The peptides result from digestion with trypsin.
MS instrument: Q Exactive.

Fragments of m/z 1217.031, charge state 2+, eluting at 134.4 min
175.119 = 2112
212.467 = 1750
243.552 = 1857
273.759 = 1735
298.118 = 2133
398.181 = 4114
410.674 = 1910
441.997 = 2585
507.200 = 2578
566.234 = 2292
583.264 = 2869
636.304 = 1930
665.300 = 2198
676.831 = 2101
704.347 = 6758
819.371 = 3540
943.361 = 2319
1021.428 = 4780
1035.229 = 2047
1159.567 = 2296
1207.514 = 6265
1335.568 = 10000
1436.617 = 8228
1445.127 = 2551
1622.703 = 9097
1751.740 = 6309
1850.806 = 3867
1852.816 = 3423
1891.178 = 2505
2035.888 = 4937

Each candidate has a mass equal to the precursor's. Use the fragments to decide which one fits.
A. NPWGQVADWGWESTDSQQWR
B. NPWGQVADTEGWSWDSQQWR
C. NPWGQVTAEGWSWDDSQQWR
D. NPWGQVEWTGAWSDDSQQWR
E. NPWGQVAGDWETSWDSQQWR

Answer: D (NPWGQVEWTGAWSDDSQQWR). Per candidate, the matched b and y ions number 8 for A, 9 for B, 9 for C, 13 for D and 8 for E.

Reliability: almost certain
What each peak is: 1335.568 y11; 1622.703 y13; 1436.617 y12; 704.347 y5; 1751.740 y14; 1207.514 y9; 2035.888 y17; 1021.428 y8; 398.181 b3; 1850.806 y15; 819.371 y6; 583.264 b5; 566.234 b5-NH3; 665.300 b6-NH3; 175.119 y1